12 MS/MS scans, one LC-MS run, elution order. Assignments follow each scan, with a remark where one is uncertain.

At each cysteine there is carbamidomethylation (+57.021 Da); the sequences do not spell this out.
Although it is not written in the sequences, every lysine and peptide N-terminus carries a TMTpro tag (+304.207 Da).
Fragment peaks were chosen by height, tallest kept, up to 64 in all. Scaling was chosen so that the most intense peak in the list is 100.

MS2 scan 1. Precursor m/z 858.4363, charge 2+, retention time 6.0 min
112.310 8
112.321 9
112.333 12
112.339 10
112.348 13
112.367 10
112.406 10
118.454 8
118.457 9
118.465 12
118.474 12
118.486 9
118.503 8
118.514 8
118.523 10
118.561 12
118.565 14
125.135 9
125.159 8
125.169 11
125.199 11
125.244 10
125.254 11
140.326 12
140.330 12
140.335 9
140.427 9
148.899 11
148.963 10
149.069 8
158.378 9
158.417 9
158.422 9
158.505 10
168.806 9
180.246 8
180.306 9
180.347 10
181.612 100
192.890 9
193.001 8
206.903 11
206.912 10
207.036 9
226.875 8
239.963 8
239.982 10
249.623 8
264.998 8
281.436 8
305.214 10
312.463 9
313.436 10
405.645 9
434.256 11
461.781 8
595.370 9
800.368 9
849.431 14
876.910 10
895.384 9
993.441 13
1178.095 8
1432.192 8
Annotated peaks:
595.370 → y_3+ +GSK
434.256 → b_1+ +E
993.441 → b_6+
849.431 → p-H2O++
305.214 → cleaved tag
Likeliest peptide: ENNSEDQGSK
Reliability: 40%
Other possibilities: something unlisted - 60%

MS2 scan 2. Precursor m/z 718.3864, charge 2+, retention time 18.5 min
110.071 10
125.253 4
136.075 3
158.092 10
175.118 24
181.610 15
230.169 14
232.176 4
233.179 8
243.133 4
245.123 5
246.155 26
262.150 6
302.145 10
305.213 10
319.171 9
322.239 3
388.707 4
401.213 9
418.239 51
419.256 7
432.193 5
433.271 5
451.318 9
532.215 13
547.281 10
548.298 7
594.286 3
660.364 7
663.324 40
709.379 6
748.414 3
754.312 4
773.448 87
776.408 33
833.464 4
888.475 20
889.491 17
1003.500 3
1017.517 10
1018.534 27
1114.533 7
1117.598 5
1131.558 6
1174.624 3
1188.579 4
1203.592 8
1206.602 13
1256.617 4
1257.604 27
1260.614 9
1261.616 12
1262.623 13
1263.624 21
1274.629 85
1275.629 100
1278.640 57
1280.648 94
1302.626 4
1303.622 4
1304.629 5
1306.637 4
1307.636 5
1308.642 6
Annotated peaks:
175.118 → y_1+ +R
262.150 → y_2+ +S
319.171 → y_3+ +G
418.239 → y_4+ +V
547.281 → y_5+ +E
660.364 → y_6+ +L
773.448 → y_7+ +L
888.475 → y_8+ +D
1017.517 → y_9+ +E
419.256 → b_1+ +N
548.298 → b_2+ +E
663.324 → b_3+ +D
776.408 → b_4+ +L
889.491 → b_5+ +L
1018.534 → b_6+ +E
1117.598 → b_7+ +V
1174.624 → b_8+ +G
158.092 → y_1-NH3+
245.123 → y_2-NH3+
302.145 → y_3-NH3+
401.213 → y_4-NH3+
748.414 → a_4+
709.379 → p-H2O++
305.213 → cleaved tag
Likeliest peptide: NEDLLEVGSR
Reliability: 90%

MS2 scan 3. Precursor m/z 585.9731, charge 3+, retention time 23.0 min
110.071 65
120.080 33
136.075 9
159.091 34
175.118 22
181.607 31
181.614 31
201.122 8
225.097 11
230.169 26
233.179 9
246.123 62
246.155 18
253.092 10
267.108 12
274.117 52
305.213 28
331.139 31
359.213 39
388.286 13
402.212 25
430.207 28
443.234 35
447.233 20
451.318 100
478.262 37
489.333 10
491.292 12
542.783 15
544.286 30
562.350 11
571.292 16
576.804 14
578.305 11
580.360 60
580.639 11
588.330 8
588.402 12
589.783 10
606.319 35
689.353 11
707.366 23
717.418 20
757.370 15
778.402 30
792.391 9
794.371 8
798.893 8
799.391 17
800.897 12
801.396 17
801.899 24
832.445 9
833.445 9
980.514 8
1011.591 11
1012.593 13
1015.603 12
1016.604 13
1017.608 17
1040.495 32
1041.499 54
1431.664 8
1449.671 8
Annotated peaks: none made
Likeliest peptide: no peptide assigned
Part of the spectrum fits: WDTAFDHEK [z=3] - y_1+ 451.318, y_2+ 580.360, b_2+ 606.319, b_3+ 707.366, y_3+ 717.418, b_4+ 778.402, y_4+ 832.445, b_6+ 1040.495

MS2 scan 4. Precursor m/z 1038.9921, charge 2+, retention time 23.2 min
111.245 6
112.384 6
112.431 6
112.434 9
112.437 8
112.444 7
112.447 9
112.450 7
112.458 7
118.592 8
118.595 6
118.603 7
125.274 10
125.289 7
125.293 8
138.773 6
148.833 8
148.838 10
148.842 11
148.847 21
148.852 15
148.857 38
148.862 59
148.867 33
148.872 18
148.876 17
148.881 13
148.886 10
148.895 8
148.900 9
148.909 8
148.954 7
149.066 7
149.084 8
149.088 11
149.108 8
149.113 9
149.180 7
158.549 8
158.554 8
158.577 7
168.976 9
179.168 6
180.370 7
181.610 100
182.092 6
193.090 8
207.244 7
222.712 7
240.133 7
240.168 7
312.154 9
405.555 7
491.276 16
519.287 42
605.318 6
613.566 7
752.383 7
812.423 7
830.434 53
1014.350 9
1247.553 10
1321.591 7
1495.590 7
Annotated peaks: none made
Likeliest peptide: unknown

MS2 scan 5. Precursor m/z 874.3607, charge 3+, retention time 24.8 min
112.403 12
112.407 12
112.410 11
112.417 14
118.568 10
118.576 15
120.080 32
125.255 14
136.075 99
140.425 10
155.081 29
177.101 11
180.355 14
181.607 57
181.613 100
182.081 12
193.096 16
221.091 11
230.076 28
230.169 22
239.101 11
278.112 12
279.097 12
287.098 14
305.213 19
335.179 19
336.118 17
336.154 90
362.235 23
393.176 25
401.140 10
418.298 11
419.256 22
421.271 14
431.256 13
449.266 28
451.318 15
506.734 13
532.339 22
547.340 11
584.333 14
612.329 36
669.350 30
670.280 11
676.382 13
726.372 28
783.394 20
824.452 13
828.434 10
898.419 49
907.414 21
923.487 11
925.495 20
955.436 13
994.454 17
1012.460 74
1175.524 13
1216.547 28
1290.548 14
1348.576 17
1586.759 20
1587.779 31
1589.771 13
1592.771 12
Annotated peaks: none made
Likeliest peptide: unknown

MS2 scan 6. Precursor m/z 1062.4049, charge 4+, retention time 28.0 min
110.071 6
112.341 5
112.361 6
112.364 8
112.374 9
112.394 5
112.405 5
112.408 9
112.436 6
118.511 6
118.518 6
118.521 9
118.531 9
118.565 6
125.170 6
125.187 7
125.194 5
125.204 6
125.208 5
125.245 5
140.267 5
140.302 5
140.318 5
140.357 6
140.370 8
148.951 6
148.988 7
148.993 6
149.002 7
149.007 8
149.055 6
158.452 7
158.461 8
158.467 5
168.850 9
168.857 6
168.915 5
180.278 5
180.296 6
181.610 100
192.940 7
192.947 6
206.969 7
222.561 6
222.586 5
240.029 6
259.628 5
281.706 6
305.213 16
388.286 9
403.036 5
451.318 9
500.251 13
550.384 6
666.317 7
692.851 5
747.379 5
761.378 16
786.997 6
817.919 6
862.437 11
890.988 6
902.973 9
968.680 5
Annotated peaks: none made
Likeliest peptide: none found

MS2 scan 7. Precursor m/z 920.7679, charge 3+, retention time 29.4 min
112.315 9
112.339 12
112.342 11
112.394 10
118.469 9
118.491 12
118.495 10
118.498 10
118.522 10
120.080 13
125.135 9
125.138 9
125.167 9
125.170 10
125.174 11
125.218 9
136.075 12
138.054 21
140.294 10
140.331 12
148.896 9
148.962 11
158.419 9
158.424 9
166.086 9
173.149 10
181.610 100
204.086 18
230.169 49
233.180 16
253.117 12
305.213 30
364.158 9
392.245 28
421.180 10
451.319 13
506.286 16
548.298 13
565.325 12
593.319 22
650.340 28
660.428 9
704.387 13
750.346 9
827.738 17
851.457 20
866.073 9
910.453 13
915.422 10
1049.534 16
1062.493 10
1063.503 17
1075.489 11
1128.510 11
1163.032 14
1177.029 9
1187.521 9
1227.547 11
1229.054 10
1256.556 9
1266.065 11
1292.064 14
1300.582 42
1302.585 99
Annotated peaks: none made
Likeliest peptide: not identified

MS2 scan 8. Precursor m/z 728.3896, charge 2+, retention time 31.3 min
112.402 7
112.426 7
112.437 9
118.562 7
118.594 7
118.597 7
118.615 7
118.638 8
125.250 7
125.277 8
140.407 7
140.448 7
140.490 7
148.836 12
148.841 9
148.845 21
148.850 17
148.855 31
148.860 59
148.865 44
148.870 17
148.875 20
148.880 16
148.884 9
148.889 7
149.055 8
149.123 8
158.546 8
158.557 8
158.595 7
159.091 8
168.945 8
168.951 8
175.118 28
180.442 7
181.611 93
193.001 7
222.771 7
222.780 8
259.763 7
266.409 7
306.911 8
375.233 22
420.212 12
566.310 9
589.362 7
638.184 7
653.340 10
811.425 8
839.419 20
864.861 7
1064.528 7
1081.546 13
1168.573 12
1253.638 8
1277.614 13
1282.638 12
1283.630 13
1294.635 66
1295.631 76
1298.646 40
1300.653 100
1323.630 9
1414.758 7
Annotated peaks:
175.118 → y_1+ +R
375.233 → y_3+ +SL
1064.528 → y_9+
566.310 → b_3+ +SSS
653.340 → b_4+ +S
839.419 → b_5+ +W
1081.546 → b_7+ +IE
1168.573 → b_8+ +S
811.425 → a_5+
159.091 → immonium W
Likeliest peptide: SSSSWIESLR
Reliability: 90%
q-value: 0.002
Organism: Homo sapiens

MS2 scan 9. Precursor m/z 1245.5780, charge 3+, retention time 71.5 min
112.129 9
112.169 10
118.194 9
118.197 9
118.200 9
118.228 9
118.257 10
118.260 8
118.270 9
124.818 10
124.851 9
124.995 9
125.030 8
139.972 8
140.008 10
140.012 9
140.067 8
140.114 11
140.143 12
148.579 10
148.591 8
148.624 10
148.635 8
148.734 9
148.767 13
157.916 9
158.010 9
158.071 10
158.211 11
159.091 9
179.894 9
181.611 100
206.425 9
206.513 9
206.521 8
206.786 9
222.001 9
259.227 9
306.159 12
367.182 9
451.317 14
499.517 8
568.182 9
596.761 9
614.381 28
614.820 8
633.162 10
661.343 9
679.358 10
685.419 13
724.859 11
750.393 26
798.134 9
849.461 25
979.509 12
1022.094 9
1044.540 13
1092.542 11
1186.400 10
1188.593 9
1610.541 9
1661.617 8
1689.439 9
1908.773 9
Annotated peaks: none made
Likeliest peptide: unidentified
Part of the spectrum fits: EGTSAVENLNEMQCMWFQTECAQAYK [z=3] - y_1+ 451.317, y_2+ 614.381, b_4+ 679.358, y_3+ 685.419, b_5+ 750.393, b_6+ 849.461, y_6+ 1044.540, b_8+ 1092.542

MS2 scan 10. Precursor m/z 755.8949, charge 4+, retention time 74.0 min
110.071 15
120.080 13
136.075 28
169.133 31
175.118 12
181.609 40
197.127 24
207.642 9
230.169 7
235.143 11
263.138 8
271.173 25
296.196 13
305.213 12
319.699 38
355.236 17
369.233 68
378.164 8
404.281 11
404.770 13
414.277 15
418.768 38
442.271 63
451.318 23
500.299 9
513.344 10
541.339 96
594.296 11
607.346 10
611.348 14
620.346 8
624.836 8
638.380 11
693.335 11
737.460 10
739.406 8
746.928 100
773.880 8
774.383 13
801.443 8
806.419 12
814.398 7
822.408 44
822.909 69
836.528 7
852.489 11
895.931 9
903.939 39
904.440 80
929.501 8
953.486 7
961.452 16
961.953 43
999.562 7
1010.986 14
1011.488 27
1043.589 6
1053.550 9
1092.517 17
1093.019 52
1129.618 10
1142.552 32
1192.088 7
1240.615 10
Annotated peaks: none made
Likeliest peptide: unidentified

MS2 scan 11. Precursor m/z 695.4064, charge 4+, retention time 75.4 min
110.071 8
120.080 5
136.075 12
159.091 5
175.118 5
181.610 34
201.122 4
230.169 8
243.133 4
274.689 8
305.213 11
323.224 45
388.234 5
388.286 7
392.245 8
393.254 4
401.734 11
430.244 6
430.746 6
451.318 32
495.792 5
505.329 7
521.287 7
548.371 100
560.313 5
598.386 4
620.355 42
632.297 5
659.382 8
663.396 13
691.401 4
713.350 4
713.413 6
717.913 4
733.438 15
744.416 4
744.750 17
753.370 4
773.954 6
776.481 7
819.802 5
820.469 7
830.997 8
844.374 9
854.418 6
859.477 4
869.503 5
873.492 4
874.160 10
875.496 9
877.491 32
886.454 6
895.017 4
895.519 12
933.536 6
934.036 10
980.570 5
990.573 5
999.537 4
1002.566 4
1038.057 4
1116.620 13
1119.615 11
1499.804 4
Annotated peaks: none made
Likeliest peptide: no confident match

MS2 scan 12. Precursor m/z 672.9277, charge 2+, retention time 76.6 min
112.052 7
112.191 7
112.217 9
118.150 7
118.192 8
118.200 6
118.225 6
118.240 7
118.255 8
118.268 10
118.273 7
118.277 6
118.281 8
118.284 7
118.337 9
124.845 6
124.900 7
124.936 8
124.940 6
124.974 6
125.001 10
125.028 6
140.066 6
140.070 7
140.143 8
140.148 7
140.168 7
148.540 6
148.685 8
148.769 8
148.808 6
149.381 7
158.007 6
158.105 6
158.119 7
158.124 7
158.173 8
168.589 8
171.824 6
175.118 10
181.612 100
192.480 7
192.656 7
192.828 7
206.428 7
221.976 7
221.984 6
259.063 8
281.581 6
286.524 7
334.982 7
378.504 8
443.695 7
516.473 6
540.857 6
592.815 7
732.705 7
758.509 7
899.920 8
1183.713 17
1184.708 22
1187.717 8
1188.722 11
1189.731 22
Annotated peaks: none made
Likeliest peptide: none found

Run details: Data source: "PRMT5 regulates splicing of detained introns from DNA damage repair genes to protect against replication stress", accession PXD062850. Species: Homo sapiens. Urea lysis, reduction and alkylation, chloroform-methanol precipitation, LysC/trypsin digestion, TMT labelling, basic pH reversed-phase fractionation (96 concatenated to 24, 12 analysed), LC-MS/MS on Orbitrap Eclipse. The sample: material: Merkel cell carcinoma cells. The proteins underwent trypsin digestion. These are HCD spectra acquired on Orbitrap Eclipse.